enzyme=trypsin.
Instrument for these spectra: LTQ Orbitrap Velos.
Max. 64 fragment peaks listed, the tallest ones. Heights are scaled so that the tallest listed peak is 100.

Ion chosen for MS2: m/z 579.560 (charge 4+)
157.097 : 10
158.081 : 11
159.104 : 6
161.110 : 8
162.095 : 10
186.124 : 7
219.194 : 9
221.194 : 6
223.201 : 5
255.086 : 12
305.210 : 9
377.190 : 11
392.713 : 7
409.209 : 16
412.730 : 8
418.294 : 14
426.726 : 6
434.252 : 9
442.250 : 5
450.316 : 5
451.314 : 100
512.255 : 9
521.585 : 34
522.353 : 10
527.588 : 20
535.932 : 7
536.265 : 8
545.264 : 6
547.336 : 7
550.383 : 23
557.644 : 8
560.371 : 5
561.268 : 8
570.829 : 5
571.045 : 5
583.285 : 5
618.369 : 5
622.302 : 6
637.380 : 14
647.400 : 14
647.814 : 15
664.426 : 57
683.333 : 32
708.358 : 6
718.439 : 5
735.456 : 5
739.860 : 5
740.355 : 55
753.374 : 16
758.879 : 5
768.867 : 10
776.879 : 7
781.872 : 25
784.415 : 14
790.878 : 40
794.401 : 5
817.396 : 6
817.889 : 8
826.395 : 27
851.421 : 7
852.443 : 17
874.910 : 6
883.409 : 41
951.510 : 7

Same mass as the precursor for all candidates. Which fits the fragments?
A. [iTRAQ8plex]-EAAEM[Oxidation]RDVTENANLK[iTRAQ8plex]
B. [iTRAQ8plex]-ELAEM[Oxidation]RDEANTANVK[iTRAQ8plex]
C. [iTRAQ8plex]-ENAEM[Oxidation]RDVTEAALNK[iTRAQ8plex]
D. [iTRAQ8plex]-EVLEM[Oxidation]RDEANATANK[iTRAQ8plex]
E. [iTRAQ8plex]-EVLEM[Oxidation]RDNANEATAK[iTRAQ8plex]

Result: B, [iTRAQ8plex]-ELAEM[Oxidation]RDEANTANVK[iTRAQ8plex]. Matched b and y ion counts: 2 for A, 14 for B, 3 for C, 2 for D and 3 for E.

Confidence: very high
Peaks accounted for: [(305.210, "whole tag"), (434.252, "b1"), (451.314, "y1"), (547.336, "b2"), (550.383, "y2"), (583.285, "b7++"), (618.369, "b3"), (647.400, "y3-NH3"), (647.814, "b8++"), (664.426, "y3"), (683.333, "b9++"), (718.439, "y4-NH3"), (735.456, "y4"), (740.355, "b10++"), (781.872, "b11-H2O++"), (790.878, "b11++"), (817.396, "b12-H2O++"), (817.889, "b12-NH3++"), (826.395, "b12++"), (874.910, "b13-NH3++"), (883.409, "b13++")]